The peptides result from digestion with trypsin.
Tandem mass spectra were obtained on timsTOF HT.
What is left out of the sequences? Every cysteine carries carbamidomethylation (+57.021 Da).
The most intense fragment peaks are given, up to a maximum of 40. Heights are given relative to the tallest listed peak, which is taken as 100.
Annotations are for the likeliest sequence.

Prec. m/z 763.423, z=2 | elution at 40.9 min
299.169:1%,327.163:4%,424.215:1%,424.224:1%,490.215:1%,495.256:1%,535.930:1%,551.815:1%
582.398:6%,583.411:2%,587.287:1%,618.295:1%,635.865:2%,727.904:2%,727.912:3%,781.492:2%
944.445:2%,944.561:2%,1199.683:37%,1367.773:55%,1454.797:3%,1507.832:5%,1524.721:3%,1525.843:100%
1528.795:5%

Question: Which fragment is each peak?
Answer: 299.17 [a4]; 327.16 [b4]; 424.22 [b5]; 495.26 [b6]; 551.82 [y10²⁺]; 582.40 [y5]; 635.87 [y12²⁺]; 727.90 [y14²⁺]; 781.49 [y7]; 944.45 [b10]; 944.56 [y8]; 1199.68 [y11]; 1367.77 [y13]; 1454.80 [y14]; 1525.84 [precursor]

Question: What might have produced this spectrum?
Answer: {"ASPAPASYAQPIKPK": 0.99}

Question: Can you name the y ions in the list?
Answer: y5, y7, y8, y10, y11, y12, y13 and y14.

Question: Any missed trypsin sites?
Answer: Missed sites: 0.